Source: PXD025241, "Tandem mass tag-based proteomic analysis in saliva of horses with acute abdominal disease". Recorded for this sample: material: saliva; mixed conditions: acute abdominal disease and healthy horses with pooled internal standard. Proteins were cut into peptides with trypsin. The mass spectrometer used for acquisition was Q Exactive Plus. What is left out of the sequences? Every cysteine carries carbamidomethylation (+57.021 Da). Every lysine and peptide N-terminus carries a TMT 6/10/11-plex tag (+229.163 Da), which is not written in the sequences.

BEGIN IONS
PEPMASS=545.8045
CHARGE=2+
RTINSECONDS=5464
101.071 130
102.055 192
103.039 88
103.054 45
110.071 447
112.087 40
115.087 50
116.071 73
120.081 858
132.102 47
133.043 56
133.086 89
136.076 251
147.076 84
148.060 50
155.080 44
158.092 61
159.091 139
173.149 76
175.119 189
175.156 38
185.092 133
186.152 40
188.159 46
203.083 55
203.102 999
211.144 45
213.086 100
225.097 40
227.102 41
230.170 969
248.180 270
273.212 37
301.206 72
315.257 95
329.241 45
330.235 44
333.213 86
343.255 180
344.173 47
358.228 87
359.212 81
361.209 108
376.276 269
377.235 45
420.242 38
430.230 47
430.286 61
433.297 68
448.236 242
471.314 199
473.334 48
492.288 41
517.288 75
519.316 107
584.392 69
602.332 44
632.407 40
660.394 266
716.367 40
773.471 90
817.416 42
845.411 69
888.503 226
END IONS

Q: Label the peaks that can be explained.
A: 185.092: y2-H2O; 203.102: y2; 230.170: whole tag; 333.213: a1; 361.209: b1; 420.242: a2; 430.230: b2-H2O; 448.236: b2; 519.316: a3; 660.394: b4; 773.471: b5; 888.503: b6

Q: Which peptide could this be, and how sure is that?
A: MSVILDPS (confidence 98%)